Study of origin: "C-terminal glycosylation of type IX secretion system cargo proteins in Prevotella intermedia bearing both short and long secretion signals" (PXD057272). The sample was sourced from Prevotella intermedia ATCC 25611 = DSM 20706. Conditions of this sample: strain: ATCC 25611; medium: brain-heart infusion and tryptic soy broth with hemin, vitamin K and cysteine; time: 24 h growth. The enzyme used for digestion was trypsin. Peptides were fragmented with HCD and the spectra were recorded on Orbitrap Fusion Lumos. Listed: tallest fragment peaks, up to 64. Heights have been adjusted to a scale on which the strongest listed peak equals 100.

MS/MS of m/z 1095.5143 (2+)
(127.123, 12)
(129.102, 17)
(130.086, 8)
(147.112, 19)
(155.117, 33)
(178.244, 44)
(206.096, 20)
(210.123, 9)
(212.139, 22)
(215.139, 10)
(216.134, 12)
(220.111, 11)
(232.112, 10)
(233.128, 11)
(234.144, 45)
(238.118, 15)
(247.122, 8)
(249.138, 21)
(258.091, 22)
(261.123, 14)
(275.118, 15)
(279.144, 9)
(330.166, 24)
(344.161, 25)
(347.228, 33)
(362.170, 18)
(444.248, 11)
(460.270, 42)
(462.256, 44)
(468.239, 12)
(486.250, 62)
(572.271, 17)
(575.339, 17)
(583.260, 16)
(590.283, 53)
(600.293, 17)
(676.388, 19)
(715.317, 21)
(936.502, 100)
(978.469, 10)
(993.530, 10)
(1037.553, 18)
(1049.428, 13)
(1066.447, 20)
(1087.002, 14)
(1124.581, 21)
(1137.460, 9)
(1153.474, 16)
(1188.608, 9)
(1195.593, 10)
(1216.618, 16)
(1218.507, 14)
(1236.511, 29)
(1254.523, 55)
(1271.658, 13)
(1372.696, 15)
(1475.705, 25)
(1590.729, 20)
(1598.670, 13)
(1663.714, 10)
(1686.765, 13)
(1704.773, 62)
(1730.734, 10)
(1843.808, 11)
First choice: KGWND[Carbamidomethyl]C[Carbamidomethyl]TFSTPYTLDLSK, probability 0.70 or K[Carbamidomethyl]GWNDC[Carbamidomethyl]TFSTPYTLDLSK, probability 0.20
Positional isomers that this scan does not fully resolve.
Measured neutral mass: 2189.014 Da
Peak identities, assuming the first:
129.102 y1-H2O+
130.086 y1-NH3+
147.112 y1+
215.139 internal TL
216.134 y2-H2O+
233.128 internal PY-CO
234.144 y2+
261.123 internal PY
330.166 internal TLD
344.161 internal TPY-H2O
347.228 y3+
362.170 internal TPY
444.248 y4-H2O+
462.256 y4+
468.239 b4-H2O+
486.250 b4+
575.339 y5+
590.283 internal PYTLD
676.388 y6+
936.502 y8+
1037.553 y9+
1049.428 b8-NH3+
1066.447 b8+
1087.002 prec-NH3++
1124.581 y10+
1153.474 b9+
1236.511 b10-H2O+
1254.523 b10+
1271.658 y11+
1372.696 y12+
1598.670 b13-NH3+
1686.765 y14-H2O+
1704.773 y14+
1843.808 b15+